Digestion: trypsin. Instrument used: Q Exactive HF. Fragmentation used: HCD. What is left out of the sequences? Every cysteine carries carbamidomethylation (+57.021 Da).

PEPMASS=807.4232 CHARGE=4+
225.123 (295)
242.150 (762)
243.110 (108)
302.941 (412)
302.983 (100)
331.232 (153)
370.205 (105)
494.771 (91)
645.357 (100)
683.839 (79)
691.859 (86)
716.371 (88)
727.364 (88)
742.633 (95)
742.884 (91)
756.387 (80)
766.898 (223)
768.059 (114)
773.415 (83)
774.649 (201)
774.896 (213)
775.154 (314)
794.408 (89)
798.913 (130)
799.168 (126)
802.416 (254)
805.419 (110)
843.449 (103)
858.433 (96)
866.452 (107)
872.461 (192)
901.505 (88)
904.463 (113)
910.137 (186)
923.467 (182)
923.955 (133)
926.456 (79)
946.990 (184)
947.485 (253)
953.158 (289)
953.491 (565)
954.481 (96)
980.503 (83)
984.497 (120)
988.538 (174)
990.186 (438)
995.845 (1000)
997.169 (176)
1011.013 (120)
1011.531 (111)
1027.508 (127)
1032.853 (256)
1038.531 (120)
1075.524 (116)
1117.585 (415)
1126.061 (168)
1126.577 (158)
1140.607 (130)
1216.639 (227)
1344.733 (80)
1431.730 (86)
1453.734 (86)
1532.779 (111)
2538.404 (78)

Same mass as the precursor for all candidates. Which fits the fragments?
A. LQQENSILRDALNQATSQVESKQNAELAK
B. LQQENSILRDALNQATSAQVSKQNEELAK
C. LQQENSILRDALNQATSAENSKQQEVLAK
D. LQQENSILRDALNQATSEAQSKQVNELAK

LQQENSILRDALNQATSQVESKQNAELAK, labeled A. Ion types: b and y; matched: 24 for A, 17 for B, 17 for C and 17 for D.

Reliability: 0.99
What each peak is: b2-NH3 225.123, b2 242.150, int NQ 243.110, y3 331.232, b3 370.205, y9++ 494.771, y6 645.357, y13++ 716.371, y7-NH3 756.387, y14++ 766.898, y7 773.415, y15++ 802.416, y22+++ 805.419, y16++ 866.452, y8 901.505, y25+++ 910.137, y17++ 923.467, y26+++ 953.158, y26+++ isotope 953.491, y9 988.538, y27+++ 995.845, b28+++ 1027.508, y28+++ 1038.531, y10 1117.585, y11 1216.639, y12 1344.733, y13 1431.730, y14 1532.779